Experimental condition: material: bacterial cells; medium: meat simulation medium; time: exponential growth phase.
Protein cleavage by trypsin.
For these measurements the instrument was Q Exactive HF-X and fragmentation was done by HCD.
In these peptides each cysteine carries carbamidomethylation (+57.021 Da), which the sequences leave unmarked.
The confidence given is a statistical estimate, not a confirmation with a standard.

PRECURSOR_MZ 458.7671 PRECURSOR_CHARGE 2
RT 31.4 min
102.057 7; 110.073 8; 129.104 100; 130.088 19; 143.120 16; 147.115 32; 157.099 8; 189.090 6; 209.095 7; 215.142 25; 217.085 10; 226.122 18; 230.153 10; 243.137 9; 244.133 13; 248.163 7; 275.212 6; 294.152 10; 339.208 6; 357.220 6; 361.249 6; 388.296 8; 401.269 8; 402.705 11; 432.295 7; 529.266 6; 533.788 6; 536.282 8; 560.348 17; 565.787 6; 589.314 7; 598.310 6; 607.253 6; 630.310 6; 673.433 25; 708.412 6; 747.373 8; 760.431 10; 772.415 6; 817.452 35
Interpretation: VGDNVALTK [very high, 99%]
Modified residues: none; Chemical formula: C39H69N11O14; Theoretical neutral mass: 915.5025 Da; Matched intensity: 51%; Backbone bonds with an ion: 5 of 8; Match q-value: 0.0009; Neutral mass: 915.520 Da
Matched peaks: y1+ +K 147.115, y2+ +T 248.163, y3+ +L 361.249, y7+ 760.431, y8+ +G 817.452, b2+ +VG 157.099, y1-NH3+ 130.088, y2-H2O+ 230.153, a2+ 129.104, a3+ 244.133, int LT 215.142